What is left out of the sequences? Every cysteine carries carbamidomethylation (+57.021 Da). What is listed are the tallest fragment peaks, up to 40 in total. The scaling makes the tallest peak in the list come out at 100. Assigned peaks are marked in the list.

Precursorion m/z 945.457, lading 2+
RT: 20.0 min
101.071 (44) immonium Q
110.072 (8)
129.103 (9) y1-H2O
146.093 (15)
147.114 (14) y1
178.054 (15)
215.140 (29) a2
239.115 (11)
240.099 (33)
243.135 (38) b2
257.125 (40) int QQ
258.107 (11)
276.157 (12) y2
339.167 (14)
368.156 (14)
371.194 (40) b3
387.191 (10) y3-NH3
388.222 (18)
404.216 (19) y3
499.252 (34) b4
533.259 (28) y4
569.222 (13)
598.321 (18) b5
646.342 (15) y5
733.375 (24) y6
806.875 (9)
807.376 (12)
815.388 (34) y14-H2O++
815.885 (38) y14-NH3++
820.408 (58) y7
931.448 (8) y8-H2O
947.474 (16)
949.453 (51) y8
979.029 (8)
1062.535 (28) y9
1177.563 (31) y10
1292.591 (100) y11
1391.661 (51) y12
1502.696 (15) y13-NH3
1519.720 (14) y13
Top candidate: LEQQVDDLESSLEQEK, 99%
Intensity explained: 80% | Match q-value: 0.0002 | Source protein: Myosin-3 (Myh3, P13541) | Location: 1028-1043 | Organism: Mus musculus | Observed mass: 1888.899 Da

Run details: The sample is from Mus musculus. Experimental condition: strain: C2C12; material: cells; treatment: lactate; dose: 50 mM; extract: anti-lactyl-lysine immunoprecipitation. Cleaved with trypsin. Instrument and fragmentation method: Orbitrap Exploris 480, HCD.